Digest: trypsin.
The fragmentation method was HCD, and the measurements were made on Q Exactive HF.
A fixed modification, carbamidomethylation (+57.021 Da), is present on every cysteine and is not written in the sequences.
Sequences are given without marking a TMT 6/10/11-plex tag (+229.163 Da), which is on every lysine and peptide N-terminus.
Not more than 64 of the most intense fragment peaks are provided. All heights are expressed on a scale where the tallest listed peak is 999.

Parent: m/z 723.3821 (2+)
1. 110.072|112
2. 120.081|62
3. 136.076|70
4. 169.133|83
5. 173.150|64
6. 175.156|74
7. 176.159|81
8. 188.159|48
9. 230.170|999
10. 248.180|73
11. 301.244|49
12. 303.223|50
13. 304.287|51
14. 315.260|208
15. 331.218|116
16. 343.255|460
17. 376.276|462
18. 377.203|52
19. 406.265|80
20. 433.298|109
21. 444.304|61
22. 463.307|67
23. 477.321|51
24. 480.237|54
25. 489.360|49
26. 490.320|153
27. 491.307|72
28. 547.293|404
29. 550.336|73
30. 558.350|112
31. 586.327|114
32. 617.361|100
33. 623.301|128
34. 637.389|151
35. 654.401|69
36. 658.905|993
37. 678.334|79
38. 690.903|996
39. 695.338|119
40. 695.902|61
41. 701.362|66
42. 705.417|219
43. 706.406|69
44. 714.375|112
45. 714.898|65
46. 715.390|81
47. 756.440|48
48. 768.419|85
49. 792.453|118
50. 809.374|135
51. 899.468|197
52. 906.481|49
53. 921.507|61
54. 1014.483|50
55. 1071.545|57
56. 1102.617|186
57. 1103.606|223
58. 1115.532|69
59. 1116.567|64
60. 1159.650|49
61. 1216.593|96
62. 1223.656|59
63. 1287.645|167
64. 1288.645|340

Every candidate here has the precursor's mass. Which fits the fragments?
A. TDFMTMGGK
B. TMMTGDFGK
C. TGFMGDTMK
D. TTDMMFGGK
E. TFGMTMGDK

It's D: TTDMMFGGK. b and y ions with a match: 5 for A, 4 for B, 3 for C, 11 for D and 4 for E.

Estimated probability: 0.99
Ions assigned: 120.081: F immonium; 230.170: cleaved tag; 303.223: a1; 331.218: b1; 376.276: y1; 433.298: y2; 490.320: y3; 547.293: b3; 637.389: y4; 678.334: b4; 714.375: p-18(2+); 768.419: y5; 809.374: b5; 899.468: y6; 1115.532: y8